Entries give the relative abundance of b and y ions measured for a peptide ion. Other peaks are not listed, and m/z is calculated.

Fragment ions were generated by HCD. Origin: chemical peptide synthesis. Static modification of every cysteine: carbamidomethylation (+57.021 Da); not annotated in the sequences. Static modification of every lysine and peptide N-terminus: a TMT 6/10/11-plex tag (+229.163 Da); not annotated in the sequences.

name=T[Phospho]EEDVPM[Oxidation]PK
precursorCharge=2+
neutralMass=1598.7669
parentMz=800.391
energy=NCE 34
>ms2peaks
359.21|60 [y_4++]
376.28|100 [y_1]
411.18|250 [b_1]
473.33|999 [y_2]
540.23|80 [b_2]
620.36|40 [y_3]
669.27|90 [b_3]
717.42|589 [y_4]
784.30|450 [b_4]
816.49|180 [y_5]
883.36|390 [b_5]
931.51|50 [y_6]
1060.55|50 [y_7]
1127.45|30 [b_7]
1189.60|50 [y_8]

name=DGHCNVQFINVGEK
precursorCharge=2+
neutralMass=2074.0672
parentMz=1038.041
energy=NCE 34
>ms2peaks
345.20|539 [b_1]
376.28|899 [y_1]
402.22|190 [b_2]
505.32|170 [y_2]
520.74|140 [b_7++]
539.28|519 [b_3]
562.34|999 [y_3]
594.28|140 [b_8++]
661.41|350 [y_4]
699.31|340 [b_4]
707.84|50 [b_10++]
775.45|759 [y_5]
813.35|539 [b_5]
837.44|40 [y_12++]
865.95|60 [y_13++]
888.54|390 [y_6]
912.42|509 [b_6]
1035.60|390 [y_7]
1040.48|500 [b_7]
1163.66|370 [y_8]
1187.55|420 [b_8]
1262.73|130 [y_9]
1300.63|280 [b_9]
1376.77|140 [y_10]
1414.67|300 [b_10]
1513.74|170 [b_11]
1536.80|120 [y_11]

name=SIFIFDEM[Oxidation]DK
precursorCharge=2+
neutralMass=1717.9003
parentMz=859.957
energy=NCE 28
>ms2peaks
317.20|250 [b_1]
376.28|999 [y_1]
430.29|430 [b_2]
491.30|70 [y_2]
577.35|330 [b_3]
638.34|70 [y_3]
690.44|340 [b_4]
767.38|270 [y_4]
837.51|120 [b_5]
882.41|80 [y_5]
952.53|240 [b_6]
1029.48|120 [y_6]
1081.58|60 [b_7]
1142.56|50 [y_7]
1228.61|10 [b_8]
1289.63|70 [y_8]
1343.64|90 [b_9]
1402.71|20 [y_9]

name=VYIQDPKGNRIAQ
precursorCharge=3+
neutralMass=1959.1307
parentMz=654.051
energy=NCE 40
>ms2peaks
147.08|130 [y_1]
218.11|40 [y_2]
329.24|380 [b_1]
487.30|20 [y_4]
492.30|350 [b_2]
508.31|10 [y_7++]
556.84|999 [y_8++]
605.39|160 [b_3]
614.35|10 [y_9++]
651.89|20 [b_7++]
658.36|40 [y_6]
678.38|20 [y_10++]
680.41|10 [b_8++]
733.44|70 [b_4]
734.93|10 [y_11++]
737.43|40 [b_9++]
816.46|40 [y_12++]
848.47|370 [b_5]
1112.67|60 [y_8]

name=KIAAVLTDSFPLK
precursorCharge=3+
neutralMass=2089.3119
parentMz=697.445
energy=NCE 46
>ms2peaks
293.71|60 [y_3++]
294.22|170 [b_1++]
350.76|250 [b_2++]
376.28|639 [y_1]
386.28|969 [b_3++]
421.80|999 [b_4++]
471.33|509 [b_5++]
489.36|320 [y_2]
527.87|170 [b_6++]
578.40|40 [b_7++]
586.41|679 [y_3]
587.43|330 [b_1]
635.91|160 [b_8++]
679.43|10 [b_9++]
700.51|100 [b_2]
733.48|50 [y_4]
771.55|200 [b_3]
820.51|50 [y_5]
842.59|230 [b_4]
935.54|20 [y_6]
941.65|110 [b_5]
1036.59|20 [y_7]
1054.74|30 [b_6]
1270.81|30 [b_8]

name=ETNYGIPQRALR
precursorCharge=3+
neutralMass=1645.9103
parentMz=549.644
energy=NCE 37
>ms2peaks
175.12|376 [y_1]
288.20|24 [y_2]
359.21|71 [b_1]
370.73|153 [y_6++]
427.27|24 [y_7++]
455.78|35 [y_8++]
460.26|71 [b_2]
515.34|12 [y_4]
537.31|47 [y_9++]
574.30|670 [b_3]
594.34|35 [y_10++]
643.40|12 [y_5]
644.85|329 [b_9++]
736.91|200 [b_11++]
737.37|235 [b_4]
740.45|223 [y_6]
794.39|999 [b_5]
907.47|200 [b_6]
910.56|24 [y_8]
1073.62|12 [y_9]
1132.58|12 [b_8]
1187.66|12 [y_10]
1288.68|35 [b_9]

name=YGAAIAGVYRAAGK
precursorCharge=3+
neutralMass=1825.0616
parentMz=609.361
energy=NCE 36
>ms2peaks
366.24|90 [y_5++]
376.28|160 [y_1]
393.23|390 [b_1]
433.30|529 [y_2]
447.77|70 [y_6++]
450.26|130 [b_2]
497.31|30 [y_7++]
504.33|569 [y_3]
521.29|240 [b_3]
525.82|70 [y_8++]
561.34|150 [y_9++]
575.37|909 [y_4]
592.33|639 [b_4]
617.88|150 [y_10++]
626.36|360 [b_10++]
653.40|240 [y_11++]
661.87|50 [b_11++]
688.91|170 [y_12++]
697.39|50 [b_12++]
705.41|440 [b_5]
717.42|999 [y_13++]
725.90|50 [b_13++]
731.47|20 [y_5]
776.45|290 [b_6]
833.47|729 [b_7]
894.54|60 [y_6]
932.54|370 [b_8]
993.60|10 [y_7]
1050.63|100 [y_8]
1095.60|60 [b_9]
1121.66|140 [y_9]
1305.78|40 [y_11]
1433.84|20 [y_13]

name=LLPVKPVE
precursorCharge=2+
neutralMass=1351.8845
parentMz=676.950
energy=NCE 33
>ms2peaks
343.25|759 [b_1]
344.18|100 [y_3]
449.28|30 [y_6++]
456.34|999 [b_2]
505.36|729 [b_5++]
553.39|20 [b_3]
553.89|30 [b_6++]
603.42|400 [b_7++]
652.46|80 [b_4]
701.44|160 [y_4]
800.51|30 [y_5]
897.56|709 [y_6]
1009.72|30 [b_5]
1010.64|200 [y_7]